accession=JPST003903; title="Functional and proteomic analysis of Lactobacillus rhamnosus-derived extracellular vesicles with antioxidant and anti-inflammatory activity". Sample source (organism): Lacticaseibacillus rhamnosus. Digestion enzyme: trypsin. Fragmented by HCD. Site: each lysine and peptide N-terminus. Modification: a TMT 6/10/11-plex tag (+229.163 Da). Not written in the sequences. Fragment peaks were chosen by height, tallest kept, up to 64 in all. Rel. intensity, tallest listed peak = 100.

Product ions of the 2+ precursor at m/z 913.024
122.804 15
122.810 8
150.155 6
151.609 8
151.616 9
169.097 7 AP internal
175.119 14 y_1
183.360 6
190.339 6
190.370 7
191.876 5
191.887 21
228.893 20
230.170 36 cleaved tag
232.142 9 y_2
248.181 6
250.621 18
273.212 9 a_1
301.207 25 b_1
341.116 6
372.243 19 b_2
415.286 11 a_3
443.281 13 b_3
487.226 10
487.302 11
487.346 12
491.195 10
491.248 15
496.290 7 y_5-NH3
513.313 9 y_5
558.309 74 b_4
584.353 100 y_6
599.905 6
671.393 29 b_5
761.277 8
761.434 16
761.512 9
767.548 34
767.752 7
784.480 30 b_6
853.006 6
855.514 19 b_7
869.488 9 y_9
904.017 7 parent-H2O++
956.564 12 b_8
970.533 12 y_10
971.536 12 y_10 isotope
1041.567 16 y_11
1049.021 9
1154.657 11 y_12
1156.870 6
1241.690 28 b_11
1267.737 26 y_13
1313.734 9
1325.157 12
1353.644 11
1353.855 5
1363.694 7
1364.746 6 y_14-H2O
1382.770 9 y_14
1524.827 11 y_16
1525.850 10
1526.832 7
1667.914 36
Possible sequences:
1. AAADLLATGIDAPAIGR [0.99]
Calculated mass: 1824.0308 Da | Observed mass: 1824.033 Da | Residues whose order the peaks leave open: G9-D11, P13-I15